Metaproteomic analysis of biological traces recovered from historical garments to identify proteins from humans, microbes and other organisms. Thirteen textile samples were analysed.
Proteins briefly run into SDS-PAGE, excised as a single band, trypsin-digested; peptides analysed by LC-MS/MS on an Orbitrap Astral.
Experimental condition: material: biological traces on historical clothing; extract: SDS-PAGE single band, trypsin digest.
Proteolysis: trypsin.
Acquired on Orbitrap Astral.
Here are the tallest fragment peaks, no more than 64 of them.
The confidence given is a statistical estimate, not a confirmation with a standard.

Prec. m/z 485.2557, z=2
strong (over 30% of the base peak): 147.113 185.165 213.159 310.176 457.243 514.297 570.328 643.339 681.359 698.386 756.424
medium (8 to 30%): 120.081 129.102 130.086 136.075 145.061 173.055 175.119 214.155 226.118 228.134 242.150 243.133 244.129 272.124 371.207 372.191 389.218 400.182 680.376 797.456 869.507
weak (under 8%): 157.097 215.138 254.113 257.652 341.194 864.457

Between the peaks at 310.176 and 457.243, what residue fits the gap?
The spacing of 147.067 matches phenylalanine (F), whose residue mass is 147.068.

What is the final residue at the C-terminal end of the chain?
K = lysine.

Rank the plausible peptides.
1. DGVQIFYK (confidence 99%)

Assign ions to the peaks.
120.081 imm. F, 129.102 y1-H2O, 130.086 y1-NH3, 136.075 imm. Y, 145.061 a2, 147.113 y1, 157.097 internal GV, 173.055 b2, 214.155 internal QI-CO, 228.134 internal VQ, 242.150 internal QI, 244.129 a3, 254.113 b3-H2O, 272.124 b3, 310.176 y2, 389.218 internal QIF, 400.182 b4, 457.243 y3, 570.328 y4, 681.359 y5-NH3, 698.386 y5, 797.456 y6

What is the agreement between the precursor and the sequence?
The m/z should be 485.2556 in theory, so the error is +0.1 ppm.